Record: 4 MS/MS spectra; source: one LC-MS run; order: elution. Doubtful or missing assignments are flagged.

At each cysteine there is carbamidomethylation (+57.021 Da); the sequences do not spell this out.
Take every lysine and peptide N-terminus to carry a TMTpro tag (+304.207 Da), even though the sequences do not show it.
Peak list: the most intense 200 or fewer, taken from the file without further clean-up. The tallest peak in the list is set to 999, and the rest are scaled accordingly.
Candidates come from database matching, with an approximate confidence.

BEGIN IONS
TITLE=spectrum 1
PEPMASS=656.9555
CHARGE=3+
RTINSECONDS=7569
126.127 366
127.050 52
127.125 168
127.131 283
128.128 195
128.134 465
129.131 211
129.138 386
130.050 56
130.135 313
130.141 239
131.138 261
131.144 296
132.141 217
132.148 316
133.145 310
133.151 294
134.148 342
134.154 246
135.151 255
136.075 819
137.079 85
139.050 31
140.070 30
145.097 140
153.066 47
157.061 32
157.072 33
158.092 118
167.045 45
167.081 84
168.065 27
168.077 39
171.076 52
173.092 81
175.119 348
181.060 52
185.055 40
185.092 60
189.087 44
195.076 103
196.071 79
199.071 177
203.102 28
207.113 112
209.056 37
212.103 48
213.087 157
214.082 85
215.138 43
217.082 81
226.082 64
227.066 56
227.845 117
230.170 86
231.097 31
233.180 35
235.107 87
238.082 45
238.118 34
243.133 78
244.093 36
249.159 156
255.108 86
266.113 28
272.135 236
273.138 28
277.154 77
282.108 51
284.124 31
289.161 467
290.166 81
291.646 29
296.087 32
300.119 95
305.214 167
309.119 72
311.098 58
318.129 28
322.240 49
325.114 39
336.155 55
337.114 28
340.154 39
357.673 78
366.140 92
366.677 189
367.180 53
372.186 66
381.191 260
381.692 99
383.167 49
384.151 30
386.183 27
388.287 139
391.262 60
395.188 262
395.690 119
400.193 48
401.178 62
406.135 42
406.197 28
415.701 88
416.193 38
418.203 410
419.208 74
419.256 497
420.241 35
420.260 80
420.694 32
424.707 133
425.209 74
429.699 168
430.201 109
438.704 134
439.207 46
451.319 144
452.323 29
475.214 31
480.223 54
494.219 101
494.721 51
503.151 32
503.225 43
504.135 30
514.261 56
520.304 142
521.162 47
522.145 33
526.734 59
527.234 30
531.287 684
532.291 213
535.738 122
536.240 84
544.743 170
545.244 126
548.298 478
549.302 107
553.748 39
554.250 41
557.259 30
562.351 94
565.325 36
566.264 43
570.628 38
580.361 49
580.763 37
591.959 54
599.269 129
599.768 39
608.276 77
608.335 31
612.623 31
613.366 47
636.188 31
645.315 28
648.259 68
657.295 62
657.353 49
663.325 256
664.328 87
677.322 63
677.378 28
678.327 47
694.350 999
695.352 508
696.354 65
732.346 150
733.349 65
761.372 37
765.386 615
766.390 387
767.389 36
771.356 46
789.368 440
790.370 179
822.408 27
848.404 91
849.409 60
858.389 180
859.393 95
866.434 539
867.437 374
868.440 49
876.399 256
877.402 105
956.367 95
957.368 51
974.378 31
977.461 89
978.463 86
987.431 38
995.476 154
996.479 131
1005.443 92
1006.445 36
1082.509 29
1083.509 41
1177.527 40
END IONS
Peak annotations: 175.119 y1 +R; 289.161 y2 +N; 418.203 y3 +E; 531.287 y4 +L; 694.350 y5 +Y; 765.386 y6 +A; 866.434 y7 +T; 995.476 y8 +E; 1082.509 y9 +S; 419.256 b1 +N; 548.298 b2 +E; 663.325 b3 +D; 974.378 b6 +S[+79.9663]GS; 158.092 y1-NH3; 272.135 y2-NH3; 400.193 y3-H2O; 401.178 y3-NH3; 514.261 y4-NH3; 677.322 y5-NH3; 977.461 y8-H2O; 645.315 b3-H2O; 732.346 b4-H3PO4; 789.368 b5-H3PO4; 876.399 b6-H3PO4; 956.367 b6-H2O; 1005.443 b7-H3PO4; 1177.527 b9-H3PO4; 391.262 a1; 520.304 a2; 145.097 int(TA-CO); 173.092 int(TA); 189.087 int(SE-CO); 199.071 int(SE-H2O); 203.102 int(ET-CO); 207.113 int(AY-CO); 213.087 int(ET-H2O); 215.138 int(LE-CO); 217.082 int(SE); 226.082 int(EN-H2O); 231.097 int(ET); 235.107 int(AY); 243.133 int(LE); 244.093 int(EN); 249.159 int(YL-CO); 277.154 int(YL); 300.119 int(SET-H2O); 318.129 int(SET); 336.155 int(TAY); 406.197 int(YLE); 136.075 Y immonium; 305.214 tag ion; 126.127 tag reporter; 127.125 tag reporter; 127.131 tag reporter; 128.128 tag reporter; 128.134 tag reporter; 129.131 tag reporter; 129.138 tag reporter; 130.135 tag reporter; 130.141 tag reporter; 131.138 tag reporter; 131.144 tag reporter; 132.141 tag reporter; 132.148 tag reporter; 133.145 tag reporter; 133.151 tag reporter; 134.148 tag reporter; 134.154 tag reporter; 135.151 tag reporter; 137.079 Y immonium isotope; 273.138 y2-NH3 isotope; 290.166 y2 isotope; 419.208 y3 isotope; 420.260 b1 isotope; 532.291 y4 isotope; 549.302 b2 isotope; 664.328 b3 isotope; 678.327 y5-NH3 isotope; 695.352 y5 isotope; 696.354 y5 2nd isotope; 733.349 b4-H3PO4 isotope; 766.390 y6 isotope; 767.389 y6 2nd isotope; 790.370 b5-H3PO4 isotope; 867.437 y7 isotope; 868.440 y7 2nd isotope; 877.402 b6-H3PO4 isotope; 957.368 b6-H2O isotope; 978.463 y8-H2O isotope; 996.479 y8 isotope; 1006.445 b7-H3PO4 isotope
Best hit: NEDS[+79.9663]GSETAYLENR - 0.99
Monoisotopic mass: 1967.8434 Da; Species: Homo sapiens; Order not shown by the fragments: S4-G5

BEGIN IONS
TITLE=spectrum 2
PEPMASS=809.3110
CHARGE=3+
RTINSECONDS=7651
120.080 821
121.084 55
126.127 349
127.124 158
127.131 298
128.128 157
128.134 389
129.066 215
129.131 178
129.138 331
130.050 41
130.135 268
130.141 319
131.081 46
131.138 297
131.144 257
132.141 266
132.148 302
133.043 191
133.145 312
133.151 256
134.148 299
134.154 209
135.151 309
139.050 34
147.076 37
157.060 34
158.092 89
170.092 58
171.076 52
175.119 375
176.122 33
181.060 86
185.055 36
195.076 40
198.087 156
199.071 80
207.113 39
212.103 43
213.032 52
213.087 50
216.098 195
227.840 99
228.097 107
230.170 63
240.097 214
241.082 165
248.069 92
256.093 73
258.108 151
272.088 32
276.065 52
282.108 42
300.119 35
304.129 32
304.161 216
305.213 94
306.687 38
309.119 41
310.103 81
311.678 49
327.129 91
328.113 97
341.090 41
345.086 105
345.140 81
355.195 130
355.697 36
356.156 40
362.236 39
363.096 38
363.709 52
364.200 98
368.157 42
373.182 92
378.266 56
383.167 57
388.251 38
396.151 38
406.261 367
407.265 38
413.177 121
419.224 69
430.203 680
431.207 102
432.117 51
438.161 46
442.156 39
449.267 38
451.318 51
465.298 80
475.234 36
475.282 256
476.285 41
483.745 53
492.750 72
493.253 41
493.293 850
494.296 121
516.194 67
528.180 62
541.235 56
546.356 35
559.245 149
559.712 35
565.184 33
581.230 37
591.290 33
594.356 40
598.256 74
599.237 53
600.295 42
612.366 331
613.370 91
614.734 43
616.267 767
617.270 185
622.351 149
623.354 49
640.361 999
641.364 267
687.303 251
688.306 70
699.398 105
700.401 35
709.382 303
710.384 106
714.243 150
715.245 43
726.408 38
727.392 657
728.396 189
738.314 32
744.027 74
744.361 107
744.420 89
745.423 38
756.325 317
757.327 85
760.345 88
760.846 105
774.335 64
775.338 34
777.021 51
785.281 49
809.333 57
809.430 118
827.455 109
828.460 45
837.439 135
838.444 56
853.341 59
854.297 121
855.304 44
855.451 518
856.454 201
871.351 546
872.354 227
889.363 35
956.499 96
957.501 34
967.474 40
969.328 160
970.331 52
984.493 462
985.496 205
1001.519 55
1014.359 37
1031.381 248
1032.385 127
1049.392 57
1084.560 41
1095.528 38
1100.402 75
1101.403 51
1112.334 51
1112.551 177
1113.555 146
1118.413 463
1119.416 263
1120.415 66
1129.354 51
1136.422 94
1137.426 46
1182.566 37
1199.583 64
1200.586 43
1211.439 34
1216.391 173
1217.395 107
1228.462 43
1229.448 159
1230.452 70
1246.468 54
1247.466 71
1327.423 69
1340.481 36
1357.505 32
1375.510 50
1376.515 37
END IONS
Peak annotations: 175.119 y1 +R; 304.161 y2 +E; 528.180 y4 +GS[+79.9663]; 714.243 y6 +GE; 785.281 y7 +A; 406.261 b1 +T; 493.293 b2 +S; 640.361 b3 +F; 727.392 b4 +S; 855.451 b5 +Q; 984.493 b6 +E; 1112.551 b7 +Q; 1199.583 b8 +S; 158.092 y1-NH3; 373.182 y3-H3PO4; 430.203 y4-H3PO4; 559.245 y5-H3PO4; 616.267 y6-H3PO4; 687.303 y7-H3PO4; 854.297 y8-H3PO4; 969.328 y9-H3PO4; 1129.354 y10-H3PO4; 565.184 y10-H3PO4^2+; 1216.391 y11-H3PO4; 475.282 b2-H2O; 622.351 b3-H2O; 709.382 b4-H2O; 837.439 b5-H2O; 967.474 b6-NH3; 1095.528 b7-NH3; 1182.566 b8-NH3; 378.266 a1; 465.298 a2; 612.366 a3; 699.398 a4; 827.455 a5; 956.499 a6; 1084.560 a7; 129.066 int(AG); 198.087 int(SQ-H2O); 216.098 int(SQ); 240.097 int(QE-H2O); 248.069 int(SC); 258.108 int(QE); 276.065 int(CD); 327.129 int(SQE-H2O); 345.086 int(SCD-H2O); 345.140 int(SQE); 363.096 int(SCD); 120.080 F immonium; 133.043 C(cam) immonium; 305.213 tag ion; 126.127 tag reporter; 127.124 tag reporter; 127.131 tag reporter; 128.128 tag reporter; 128.134 tag reporter; 129.131 tag reporter; 129.138 tag reporter; 130.135 tag reporter; 130.141 tag reporter; 131.138 tag reporter; 131.144 tag reporter; 132.141 tag reporter; 132.148 tag reporter; 133.145 tag reporter; 133.151 tag reporter; 134.148 tag reporter; 134.154 tag reporter; 135.151 tag reporter; 121.084 F immonium isotope; 176.122 y1 isotope; 407.265 b1 isotope; 431.207 y4-H3PO4 isotope; 476.285 b2-H2O isotope; 494.296 b2 isotope; 613.370 a3 isotope; 617.270 y6-H3PO4 isotope; 623.354 b3-H2O isotope; 641.364 b3 isotope; 688.306 y7-H3PO4 isotope; 700.401 a4 isotope; 710.384 b4-H2O isotope; 715.245 y6 isotope; 728.396 b4 isotope; 828.460 a5 isotope; 838.444 b5-H2O isotope; 855.304 y8-H3PO4 isotope; 856.454 b5 isotope; 957.501 a6 isotope; 970.331 y9-H3PO4 isotope; 985.496 b6 isotope; 1113.555 b7 isotope; 1200.586 b8 isotope; 1217.395 y11-H3PO4 isotope
Best hit: TSFSQEQSCDS[+79.9663]AGEGS[+79.9663]ER - 0.99
Monoisotopic mass: 2424.9103 Da; Species: Homo sapiens; Order not shown by the fragments: C9-S11, G13-E14, G15-S16

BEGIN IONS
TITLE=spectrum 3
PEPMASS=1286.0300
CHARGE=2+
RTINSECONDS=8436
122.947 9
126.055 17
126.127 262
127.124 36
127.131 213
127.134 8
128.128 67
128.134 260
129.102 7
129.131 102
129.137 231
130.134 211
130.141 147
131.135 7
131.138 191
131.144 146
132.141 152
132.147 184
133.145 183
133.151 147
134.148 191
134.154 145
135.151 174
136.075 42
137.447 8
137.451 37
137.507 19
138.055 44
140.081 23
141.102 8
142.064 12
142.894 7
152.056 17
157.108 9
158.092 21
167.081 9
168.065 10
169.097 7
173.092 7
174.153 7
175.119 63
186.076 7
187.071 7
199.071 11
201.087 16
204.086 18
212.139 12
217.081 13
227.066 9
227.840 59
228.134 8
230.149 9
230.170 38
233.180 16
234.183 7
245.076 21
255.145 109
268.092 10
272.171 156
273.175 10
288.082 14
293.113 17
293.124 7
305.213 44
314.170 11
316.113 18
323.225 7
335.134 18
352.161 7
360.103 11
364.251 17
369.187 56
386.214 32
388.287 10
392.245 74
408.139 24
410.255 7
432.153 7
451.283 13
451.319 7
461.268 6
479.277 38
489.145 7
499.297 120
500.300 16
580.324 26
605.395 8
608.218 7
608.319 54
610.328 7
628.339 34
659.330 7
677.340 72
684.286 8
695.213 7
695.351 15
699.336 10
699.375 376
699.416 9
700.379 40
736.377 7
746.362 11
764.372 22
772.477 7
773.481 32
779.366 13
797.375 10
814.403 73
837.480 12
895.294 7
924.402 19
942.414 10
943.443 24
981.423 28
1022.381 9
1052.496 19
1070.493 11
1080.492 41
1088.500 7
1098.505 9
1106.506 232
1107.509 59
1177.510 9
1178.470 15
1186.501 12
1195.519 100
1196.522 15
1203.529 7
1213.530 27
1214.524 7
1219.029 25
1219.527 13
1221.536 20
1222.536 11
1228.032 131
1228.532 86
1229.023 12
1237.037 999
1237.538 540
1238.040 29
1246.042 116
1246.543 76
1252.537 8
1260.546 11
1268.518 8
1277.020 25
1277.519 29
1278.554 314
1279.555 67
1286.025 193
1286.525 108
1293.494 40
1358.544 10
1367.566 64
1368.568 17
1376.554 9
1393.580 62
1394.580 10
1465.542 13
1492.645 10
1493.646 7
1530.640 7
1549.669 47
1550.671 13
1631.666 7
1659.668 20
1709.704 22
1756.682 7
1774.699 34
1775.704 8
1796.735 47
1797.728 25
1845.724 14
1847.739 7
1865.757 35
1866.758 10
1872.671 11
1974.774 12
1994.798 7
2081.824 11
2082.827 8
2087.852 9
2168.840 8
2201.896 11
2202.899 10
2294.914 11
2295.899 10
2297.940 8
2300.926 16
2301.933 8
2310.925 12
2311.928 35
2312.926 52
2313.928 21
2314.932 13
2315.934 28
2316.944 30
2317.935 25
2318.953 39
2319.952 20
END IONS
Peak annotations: 175.119 y1 +R; 272.171 y2 +P; 386.214 y3 +N; 499.297 y4 +L; 628.339 y5 +E; 699.375 y6 +A; 814.403 y7 +D; 943.443 y8 +E; 1106.506 y9 +Y; 1221.536 y10 +D; 1278.554 y11 +G; 1393.580 y12 +D; 1492.645 y13 +V; 1549.669 y14 +G; 1709.704 y15 +C; 1796.735 y16 +S; 392.245 b1 +S; 479.277 b2 +S; 608.319 b3 +E; 1022.381 b6 +S[+79.9663]SC; 1178.470 b8 +GV; 1293.494 b9 +D; 1465.542 b11 +GD; 1872.671 b14 +YED; 157.108 y1-H2O; 158.092 y1-NH3; 255.145 y2-NH3; 369.187 y3-NH3; 610.328 y5-H2O; 797.375 y7-NH3; 1088.500 y9-H2O; 1203.529 y10-H2O; 1260.546 y11-H2O; 1376.554 y12-NH3; 1865.757 y17-H3PO4; 1994.798 y18-H3PO4; 2081.824 y19-H3PO4; 461.268 b2-H2O; 677.340 b4-H3PO4; 764.372 b5-H3PO4; 924.402 b6-H3PO4; 981.423 b7-H3PO4; 1080.492 b8-H3PO4; 1195.519 b9-H3PO4; 1252.537 b10-H3PO4; 1367.566 b11-H3PO4; 1530.640 b12-H3PO4; 1659.668 b13-H3PO4; 1774.699 b14-H3PO4; 1845.724 b15-H3PO4; 1974.774 b16-H3PO4; 2087.852 b17-H3PO4; 2201.896 b18-H3PO4; 364.251 a1; 451.283 a2; 580.324 a3; 1237.037 parent-H3PO4^2+; 1277.020 parent-H2O^2+; 1286.025 parent^2+; 173.092 int(AE-CO); 187.071 int(DA); 199.071 int(SE-H2O); 201.087 int(AE); 217.081 int(SE); 227.066 int(ED-H2O); 228.134 int(LN); 245.076 int(ED); 288.082 int(DGD); 293.113 int(YE); 314.170 int(AEL); 316.113 int(EDA); 408.139 int(DYE); 432.153 int(CGVD); 136.075 Y immonium; 305.213 tag ion; 126.127 tag reporter; 127.124 tag reporter; 127.131 tag reporter; 127.134 tag reporter; 128.128 tag reporter; 128.134 tag reporter; 129.131 tag reporter; 129.137 tag reporter; 130.134 tag reporter; 130.141 tag reporter; 131.135 tag reporter; 131.138 tag reporter; 131.144 tag reporter; 132.141 tag reporter; 132.147 tag reporter; 133.145 tag reporter; 133.151 tag reporter; 134.148 tag reporter; 134.154 tag reporter; 135.151 tag reporter; 273.175 y2 isotope; 500.300 y4 isotope; 700.379 y6 isotope; 1107.509 y9 isotope; 1196.522 b9-H3PO4 isotope; 1222.536 y10 isotope; 1237.538 parent-H3PO4^2+ isotope; 1238.040 parent-H3PO4^2+ 2nd isotope; 1277.519 parent-H2O^2+ isotope; 1279.555 y11 isotope; 1286.525 parent^2+ isotope; 1368.568 b11-H3PO4 isotope; 1394.580 y12 isotope; 1493.646 y13 isotope; 1550.671 y14 isotope; 1775.704 b14-H3PO4 isotope; 1797.728 y16 isotope; 1866.758 y17-H3PO4 isotope; 2082.827 y19-H3PO4 isotope; 2202.899 b18-H3PO4 isotope
Best hit: SSES[+79.9663]SCGVDGDYEDAELNPR - 0.65; else SSESS[+79.9663]CGVDGDYEDAELNPR - 0.35
Species: Homo sapiens

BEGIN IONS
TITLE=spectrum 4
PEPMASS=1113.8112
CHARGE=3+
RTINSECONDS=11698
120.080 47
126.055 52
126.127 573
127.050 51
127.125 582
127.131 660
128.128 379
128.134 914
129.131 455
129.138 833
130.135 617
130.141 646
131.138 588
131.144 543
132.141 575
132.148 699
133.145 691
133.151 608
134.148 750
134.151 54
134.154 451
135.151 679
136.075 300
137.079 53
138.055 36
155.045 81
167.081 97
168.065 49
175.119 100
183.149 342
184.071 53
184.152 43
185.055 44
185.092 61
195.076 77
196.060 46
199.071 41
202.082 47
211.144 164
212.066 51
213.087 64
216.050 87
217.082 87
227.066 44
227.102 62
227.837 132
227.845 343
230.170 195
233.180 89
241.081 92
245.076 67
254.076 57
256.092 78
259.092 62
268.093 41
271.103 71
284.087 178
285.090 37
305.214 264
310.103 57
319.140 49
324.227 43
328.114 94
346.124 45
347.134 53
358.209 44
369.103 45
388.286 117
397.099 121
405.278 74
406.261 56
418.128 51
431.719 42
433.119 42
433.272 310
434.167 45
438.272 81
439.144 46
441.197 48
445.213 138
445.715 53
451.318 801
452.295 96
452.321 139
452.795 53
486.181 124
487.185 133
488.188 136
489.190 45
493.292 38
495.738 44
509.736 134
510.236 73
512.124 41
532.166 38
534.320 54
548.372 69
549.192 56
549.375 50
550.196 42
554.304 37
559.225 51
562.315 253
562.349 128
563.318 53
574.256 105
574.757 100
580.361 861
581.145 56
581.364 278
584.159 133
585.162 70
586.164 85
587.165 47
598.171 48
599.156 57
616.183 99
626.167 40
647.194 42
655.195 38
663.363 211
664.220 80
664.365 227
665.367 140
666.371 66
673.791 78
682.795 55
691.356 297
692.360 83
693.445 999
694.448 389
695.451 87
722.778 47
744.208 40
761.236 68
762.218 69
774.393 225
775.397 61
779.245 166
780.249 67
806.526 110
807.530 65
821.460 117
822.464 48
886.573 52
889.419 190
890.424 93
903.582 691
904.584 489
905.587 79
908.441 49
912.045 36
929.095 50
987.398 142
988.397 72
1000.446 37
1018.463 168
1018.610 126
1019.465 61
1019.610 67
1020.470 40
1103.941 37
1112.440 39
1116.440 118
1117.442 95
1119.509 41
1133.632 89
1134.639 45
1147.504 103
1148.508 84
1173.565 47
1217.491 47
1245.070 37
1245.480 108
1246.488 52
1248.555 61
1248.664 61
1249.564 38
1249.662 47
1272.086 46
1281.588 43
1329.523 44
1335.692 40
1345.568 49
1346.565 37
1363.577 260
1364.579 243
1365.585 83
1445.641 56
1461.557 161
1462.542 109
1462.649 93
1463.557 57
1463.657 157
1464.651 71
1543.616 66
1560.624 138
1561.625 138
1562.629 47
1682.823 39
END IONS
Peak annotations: 451.318 y1 +K; 580.361 y2 +E; 693.445 y3 +L; 806.526 y4 +I; 903.582 y5 +P; 452.295 y5^2+; 1018.610 y6 +D; 1133.632 y7 +D; 1248.664 y8 +D; 1335.692 y9 +S; 433.272 b1 +Q; 562.315 b2 +E; 691.356 b3 +E; 987.398 b5 +T[+79.9663]D; 1116.440 b6 +E; 1245.480 b7 +E; 1461.557 b9 +TD; 1560.624 b10 +V; 562.349 y2-H2O; 774.393 b4-H3PO4; 889.419 b5-H3PO4; 1018.463 b6-H3PO4; 1147.504 b7-H3PO4; 1248.555 b8-H3PO4; 1363.577 b9-H3PO4; 1462.649 b10-H3PO4; 405.278 a1; 534.320 a2; 663.363 a3; 1217.491 a7; 183.149 int(PI-CO); 184.071 int(NS-H2O); 185.092 int(DP-CO); 199.071 int(TD-H2O); 202.082 int(NS); 211.144 int(PI); 213.087 int(DP); 217.082 int(TD); 227.066 int(DE-H2O); 241.081 int(EE-H2O); 245.076 int(DE); 259.092 int(EE); 324.227 int(PIL); 328.114 int(DDP); 346.124 int(ETD); 433.119 int(SDDD); 441.197 int(DDPI); 136.075 Y immonium; 305.214 tag ion; 126.127 tag reporter; 127.125 tag reporter; 127.131 tag reporter; 128.128 tag reporter; 128.134 tag reporter; 129.131 tag reporter; 129.138 tag reporter; 130.135 tag reporter; 130.141 tag reporter; 131.138 tag reporter; 131.144 tag reporter; 132.141 tag reporter; 132.148 tag reporter; 133.145 tag reporter; 133.151 tag reporter; 134.148 tag reporter; 134.151 tag reporter; 134.154 tag reporter; 135.151 tag reporter; 137.079 Y immonium isotope; 184.152 int(PI-CO) isotope; 452.321 y1 isotope; 452.795 y5^2+ isotope; 563.318 b2 isotope; 581.364 y2 isotope; 692.360 b3 isotope; 694.448 y3 isotope; 695.451 y3 2nd isotope; 775.397 b4-H3PO4 isotope; 807.530 y4 isotope; 890.424 b5-H3PO4 isotope; 904.584 y5 isotope; 905.587 y5 2nd isotope; 988.397 b5 isotope; 1019.465 b6-H3PO4 isotope; 1019.610 y6 isotope; 1020.470 b6-H3PO4 2nd isotope; 1117.442 b6 isotope; 1134.639 y7 isotope; 1148.508 b7-H3PO4 isotope; 1246.488 b7 isotope; 1249.564 b8-H3PO4 isotope; 1249.662 y8 isotope; 1364.579 b9-H3PO4 isotope; 1365.585 b9-H3PO4 2nd isotope; 1463.657 b10-H3PO4 isotope; 1464.651 b10-H3PO4 2nd isotope; 1561.625 b10 isotope; 1562.629 b10 2nd isotope
Best hit: QEET[+79.9663]DEETDVYS[+79.9663]NSDDDPILEK - 0.45; else QEET[+79.9663]DEETDVYSNS[+79.9663]DDDPILEK - 0.35; else QEET[+79.9663]DEETDVY[+79.9663]SNSDDDPILEK - 0.15
Species: Homo sapiens

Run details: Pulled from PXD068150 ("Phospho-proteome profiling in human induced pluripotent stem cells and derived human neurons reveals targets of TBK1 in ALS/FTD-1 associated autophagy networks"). Source species: Homo sapiens. Sample details: method: TMTpro 18-plex, Orbitrap HCD MS2. Proteins were proteolysed with trypsin. Method used for fragmentation: HCD.